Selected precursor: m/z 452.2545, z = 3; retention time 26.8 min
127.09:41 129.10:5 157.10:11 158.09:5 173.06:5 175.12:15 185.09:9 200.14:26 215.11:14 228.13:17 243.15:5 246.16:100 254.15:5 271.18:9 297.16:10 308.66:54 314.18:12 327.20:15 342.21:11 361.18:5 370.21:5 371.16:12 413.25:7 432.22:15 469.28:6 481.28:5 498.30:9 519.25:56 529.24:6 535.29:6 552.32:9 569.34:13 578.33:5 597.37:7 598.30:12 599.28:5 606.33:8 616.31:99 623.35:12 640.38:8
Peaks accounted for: {"175.12": "y1", "246.16": "y2", "361.18": "y3", "432.22": "y4", "519.25": "y5", "616.31": "y6", "308.66": "y6++", "228.13": "b2", "327.20": "b3", "498.30": "b4", "569.34": "b5", "640.38": "b6", "158.09": "y1-NH3", "598.30": "y6-H2O", "599.28": "y6-NH3", "481.28": "b4-NH3", "552.32": "b5-NH3", "623.35": "b6-NH3", "200.14": "a2", "157.10": "internal PS-CO", "185.09": "internal PS", "243.15": "internal K(carb)A", "271.18": "internal VK(carb)", "314.18": "internal K(carb)AA", "342.21": "internal VK(carb)A", "371.16": "internal PSAD", "413.25": "internal VK(carb)AA"}
Candidates, best first:
1) NLVK(carb)AAVPSADAR	90%
Calculated mass: 1353.7365 Da; Precursor error: +3.8 ppm; Explained intensity: 82%; Bonds covered: 11 of 12; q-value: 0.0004; Protein's organism: Candidatus Nitrospira

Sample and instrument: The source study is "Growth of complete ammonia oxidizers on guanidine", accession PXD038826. Species: Candidatus Nitrospira inopinata. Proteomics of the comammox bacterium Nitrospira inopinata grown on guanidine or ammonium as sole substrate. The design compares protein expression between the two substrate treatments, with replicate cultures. Proteins were subjected to digestion with trypsin. The fragmentation method was HCD, and the measurements were made on Q Exactive HF.